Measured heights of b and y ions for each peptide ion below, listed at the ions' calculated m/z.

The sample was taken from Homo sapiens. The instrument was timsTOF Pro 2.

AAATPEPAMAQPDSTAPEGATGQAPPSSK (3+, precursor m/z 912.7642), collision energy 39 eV
315.1663(100) <b4+>
515.2824(37) <y5+>
541.2617(56) <b6+>
613.8042(74) <y13++>
771.3995(67) <y8+>
849.4025(71) <y18++>
913.4318(56) <y19++>
1039.4877(40) <b11+>
1226.6012(56) <y13+>
1297.6383(27) <y14+>
1439.6471(44) <b15+>

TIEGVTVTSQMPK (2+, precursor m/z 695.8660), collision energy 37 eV
215.1390(25) <b2+>
244.1656(11) <y2+>
344.1816(29) <b3+>
375.2061(14) <y3+>
401.2031(32) <b4+>
500.2715(15) <b5+>
503.2646(16) <y4+>
590.2966(21) <y5+>
601.3192(14) <b6+>
691.3444(34) <y6+>
700.3876(7) <b7+>
790.4128(13) <y7+>
891.4604(100) <y8+>
990.5289(11) <y9+>
1016.5259(3) <b10+>
1047.5503(26) <y10+>
1147.5664(6) <b11+>
1176.5929(30) <y11+>

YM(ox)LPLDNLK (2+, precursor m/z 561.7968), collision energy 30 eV
311.1060(35) <b2+>
374.2398(77) <y3+>
424.1901(42) <b3+>
699.4036(57) <y6+>
749.3538(100) <b6+>
812.4876(53) <y7+>
959.5230(59) <y8+>
976.4808(10) <b8+>